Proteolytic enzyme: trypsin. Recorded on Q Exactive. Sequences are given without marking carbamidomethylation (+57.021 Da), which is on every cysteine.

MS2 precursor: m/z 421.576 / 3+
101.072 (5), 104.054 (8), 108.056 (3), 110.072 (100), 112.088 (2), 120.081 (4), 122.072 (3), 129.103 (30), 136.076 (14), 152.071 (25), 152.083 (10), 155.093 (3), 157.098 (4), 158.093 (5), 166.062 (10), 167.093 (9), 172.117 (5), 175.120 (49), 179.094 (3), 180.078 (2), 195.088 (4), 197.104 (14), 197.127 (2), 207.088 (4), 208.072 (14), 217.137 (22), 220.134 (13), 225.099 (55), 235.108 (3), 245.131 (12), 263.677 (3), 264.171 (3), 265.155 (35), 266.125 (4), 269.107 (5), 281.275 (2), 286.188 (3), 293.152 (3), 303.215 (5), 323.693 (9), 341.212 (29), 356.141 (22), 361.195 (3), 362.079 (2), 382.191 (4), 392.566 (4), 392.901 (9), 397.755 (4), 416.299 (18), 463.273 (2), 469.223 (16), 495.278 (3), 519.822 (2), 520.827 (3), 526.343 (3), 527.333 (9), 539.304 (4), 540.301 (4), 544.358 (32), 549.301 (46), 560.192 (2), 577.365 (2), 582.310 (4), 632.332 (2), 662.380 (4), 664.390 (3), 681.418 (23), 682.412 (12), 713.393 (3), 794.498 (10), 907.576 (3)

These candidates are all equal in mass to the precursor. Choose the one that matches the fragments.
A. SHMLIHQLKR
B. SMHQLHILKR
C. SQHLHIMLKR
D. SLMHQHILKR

Candidate A: SHMLIHQLKR. Looking at matched b and y ions, we get 14 for A, 5 for B, 3 for C and 6 for D.

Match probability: 99%
Annotation: imm. Q 101.07, imm. M 104.05, imm. H 110.07, imm. R-NH3 112.09, y1-NH3 158.09, y1 175.12, a2 197.10, b2-H2O 207.09, internal ML-CO 217.14, b2 225.10, internal ML 245.13, y4-NH3(2+) 264.17, internal HQ 266.13, internal HM 269.11, y2-NH3 286.19, y2 303.22, y5(2+) 341.21, b3 356.14, internal HML 382.19, y9(3+) 392.57, y6(2+) 397.76, y3 416.30, b4 469.22, internal HMLI 495.28, y8(2+) 519.82, y4-NH3 527.33, y4 544.36, b5 582.31, y5-NH3 664.39, y5 681.42, y6 794.50, y7 907.58